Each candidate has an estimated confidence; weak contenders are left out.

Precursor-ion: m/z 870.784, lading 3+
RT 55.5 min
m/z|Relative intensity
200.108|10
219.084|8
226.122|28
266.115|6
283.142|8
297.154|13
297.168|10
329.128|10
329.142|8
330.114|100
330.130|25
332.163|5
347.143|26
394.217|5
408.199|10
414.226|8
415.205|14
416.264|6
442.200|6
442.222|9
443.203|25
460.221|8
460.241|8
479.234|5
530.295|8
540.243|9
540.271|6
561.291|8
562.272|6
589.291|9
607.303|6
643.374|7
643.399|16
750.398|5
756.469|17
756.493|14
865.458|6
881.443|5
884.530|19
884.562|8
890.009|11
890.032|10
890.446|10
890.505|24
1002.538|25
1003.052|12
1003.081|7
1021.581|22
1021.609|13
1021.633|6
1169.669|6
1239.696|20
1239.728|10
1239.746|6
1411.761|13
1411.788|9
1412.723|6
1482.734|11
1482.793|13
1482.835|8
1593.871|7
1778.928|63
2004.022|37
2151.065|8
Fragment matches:
ion	m/z
b3-NH3	330.114
y17	1778.928
y19	2004.022
PQ internal	226.122
b3	347.143
b4-NH3	443.203
y19(2+)	1002.538
y9	1021.581
y11	1239.696
y8	884.530
y7	756.469
y6	643.399
y14	1482.793
y13	1411.761
QPA internal	297.154
y19(2+) isotope	1003.052
M[Oxidation]LF internal	408.199
b3-H2O	329.128
b2	200.108
b4-H2O	442.222
b5-H2O	589.291
PAQAGD internal	540.243
y20	2151.065
y5	530.295
b4	460.221
AM[Oxidation] internal	219.084
b3-CH4SO	283.142
y15-NH3	1593.871
b5	607.303
y4	416.264
b8-CH4SO	865.458
y17-NH3(2+)	881.443
AM[Oxidation]LF internal	479.234
AM[Oxidation]L internal	332.163
Suggested sequence: QAM[Oxidation]LFPQPAQAGDAFHQILNGLAR
Confidence: secure
Other contenders: none
Modified residues: oxidation on M3; Molecular formula: C116H180N34O33S; Monoisotopic mass: 2609.3173 Da; Matched intensity: 68%; Order taken from the database: Q1-A2, P6-Q7, P8-Q10, G12-D13, A14-F15, G21-R24

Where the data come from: Species listed for the study: Arabidopsis thaliana and Zea mays. The study compares the proteomes of ER and Golgi membranes isolated by flotation centrifugation from etiolated maize coleoptiles and young Arabidopsis leaves, focusing on cell wall synthesis enzymes. Maize Golgi membranes were further separated by free-flow electrophoresis into fractions to examine how the proteins are distributed across them. Proteins were subjected to digestion with trypsin. The instrument was TripleTOF 5600.